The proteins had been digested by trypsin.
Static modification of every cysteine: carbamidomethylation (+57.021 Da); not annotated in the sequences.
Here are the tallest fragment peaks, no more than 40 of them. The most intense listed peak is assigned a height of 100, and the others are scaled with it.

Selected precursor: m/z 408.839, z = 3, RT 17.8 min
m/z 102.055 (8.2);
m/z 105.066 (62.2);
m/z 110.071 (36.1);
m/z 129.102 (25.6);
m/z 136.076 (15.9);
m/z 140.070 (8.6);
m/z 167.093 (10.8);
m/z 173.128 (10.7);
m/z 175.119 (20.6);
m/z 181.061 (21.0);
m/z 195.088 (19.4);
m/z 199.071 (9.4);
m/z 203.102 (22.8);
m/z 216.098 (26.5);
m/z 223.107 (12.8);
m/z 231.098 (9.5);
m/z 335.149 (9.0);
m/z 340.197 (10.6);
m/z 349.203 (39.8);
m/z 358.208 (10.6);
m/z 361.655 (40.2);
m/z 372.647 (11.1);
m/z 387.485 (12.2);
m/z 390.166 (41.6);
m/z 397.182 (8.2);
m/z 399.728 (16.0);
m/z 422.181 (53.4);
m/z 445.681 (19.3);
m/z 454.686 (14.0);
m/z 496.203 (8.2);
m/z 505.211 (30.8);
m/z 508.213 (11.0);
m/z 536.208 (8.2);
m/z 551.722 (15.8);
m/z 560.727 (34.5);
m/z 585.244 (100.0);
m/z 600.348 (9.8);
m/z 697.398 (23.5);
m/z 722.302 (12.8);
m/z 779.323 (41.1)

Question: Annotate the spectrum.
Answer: 175.119 y1, 335.149 y2, 422.181 y3, 585.244 y4, 722.302 y5, 361.655 y5(2+), 779.323 y6, 390.166 y6(2+), 454.686 y7(2+), 505.211 y8(2+), 216.098 b2, 445.681 b8(2+), 496.203 y8-H2O(2+), 560.727 y9-NH3(2+), 199.071 b2-NH3, 167.093 internal GH-CO, 195.088 internal GH, 203.102 internal TE-CO, 231.098 internal TE, 102.055 Imm-E, 110.071 Imm-H, 136.076 Imm-Y

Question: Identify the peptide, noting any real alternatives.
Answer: SQTEGHYSCR
Conf.: secure

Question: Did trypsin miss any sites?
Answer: Missed cleavages: none.

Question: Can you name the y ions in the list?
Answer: y1, y2, y3, y4, y5, y6, y7 and y8.

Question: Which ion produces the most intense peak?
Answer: Ion y4 is the peak at m/z 585.244: the last 4 residues (YSCR), charge 1+.

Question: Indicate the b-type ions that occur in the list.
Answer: b2 and b8.